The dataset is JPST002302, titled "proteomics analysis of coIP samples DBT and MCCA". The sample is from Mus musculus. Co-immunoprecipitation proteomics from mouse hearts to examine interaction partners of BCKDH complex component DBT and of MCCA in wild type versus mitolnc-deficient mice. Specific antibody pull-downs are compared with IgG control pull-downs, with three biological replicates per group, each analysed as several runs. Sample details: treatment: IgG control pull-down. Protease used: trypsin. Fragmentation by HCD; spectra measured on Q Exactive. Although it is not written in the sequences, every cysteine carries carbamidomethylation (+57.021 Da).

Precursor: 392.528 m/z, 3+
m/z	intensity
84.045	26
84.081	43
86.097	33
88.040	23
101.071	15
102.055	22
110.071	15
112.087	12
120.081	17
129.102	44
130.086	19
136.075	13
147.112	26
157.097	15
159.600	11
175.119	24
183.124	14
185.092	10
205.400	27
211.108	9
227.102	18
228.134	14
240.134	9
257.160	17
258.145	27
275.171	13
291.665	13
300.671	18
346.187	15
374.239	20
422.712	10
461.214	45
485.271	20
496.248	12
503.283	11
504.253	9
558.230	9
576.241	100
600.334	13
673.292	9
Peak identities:
mz,ion
147.112,y1
275.171,y2
374.239,y3
503.283,y4
600.334,y5
300.671,y5²⁺
183.124,b1
346.187,b2
461.214,b3
576.241,b4
673.292,b5
129.102,y1-H2O
130.086,y1-NH3
257.160,y2-H2O
258.145,y2-NH3
485.271,y4-H2O
291.665,y5-H2O²⁺
558.230,b4-H2O
227.102,internal PE
228.134,internal VQ
84.045,imm. E-H2O
84.081,imm. K-NH3
88.040,imm. D
101.071,imm. Q
102.055,imm. E
112.087,imm. R-NH3
136.075,imm. Y
Candidate: [+26.0157]-RYDDPEVQK (fairly confident)
PTMs: an acetaldehyde adduct on the N-terminus; Theoretical neutral mass: 1174.5619 Da; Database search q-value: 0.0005; Protein match: Stress-70 protein, mitochondrial (Hspa9, P38647); Position in protein: 127-135; Neutral mass: 1174.562 Da; Residues the ladder does not order: none